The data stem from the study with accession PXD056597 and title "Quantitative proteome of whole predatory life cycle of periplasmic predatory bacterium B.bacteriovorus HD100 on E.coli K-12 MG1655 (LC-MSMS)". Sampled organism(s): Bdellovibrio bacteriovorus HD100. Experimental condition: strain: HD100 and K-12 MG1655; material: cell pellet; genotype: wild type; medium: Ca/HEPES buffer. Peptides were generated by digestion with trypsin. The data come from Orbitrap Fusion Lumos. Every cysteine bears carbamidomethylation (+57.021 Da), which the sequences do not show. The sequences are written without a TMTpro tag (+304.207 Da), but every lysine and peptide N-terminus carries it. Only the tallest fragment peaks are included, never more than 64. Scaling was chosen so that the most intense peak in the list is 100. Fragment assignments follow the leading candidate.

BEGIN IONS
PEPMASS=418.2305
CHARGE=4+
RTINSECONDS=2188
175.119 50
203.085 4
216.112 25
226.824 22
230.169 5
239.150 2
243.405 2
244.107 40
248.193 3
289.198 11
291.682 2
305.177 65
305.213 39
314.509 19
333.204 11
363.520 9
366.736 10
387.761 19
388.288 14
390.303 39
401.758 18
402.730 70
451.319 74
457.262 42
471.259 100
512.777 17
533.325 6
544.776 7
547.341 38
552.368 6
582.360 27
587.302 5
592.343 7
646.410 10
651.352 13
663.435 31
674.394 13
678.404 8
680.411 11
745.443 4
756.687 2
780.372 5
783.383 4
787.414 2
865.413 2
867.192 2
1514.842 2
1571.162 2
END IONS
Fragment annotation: {"451.32": "y1 +K", "582.36": "y2 +M", "291.68": "y2++", "533.33": "b2 +ID", "402.73": "b4++ +RD", "471.26": "b5++ +H", "314.51": "b5+++", "544.78": "b6++ +M[Oxidation]", "363.52": "b6+++", "390.30": "a1", "305.21": "cleaved tag"}
Peptide call: IDRDHM[Oxidation]MK (prob. 98%)
Modifications: oxidation on M6
Monoisotopic mass: 1668.8937 Da
Backbone bonds with an ion: 5 of 7
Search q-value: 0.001
Protein match: Putative methyl accepting chemotaxis protein (Bd1340, Q6MNB9)
Residues: 50-57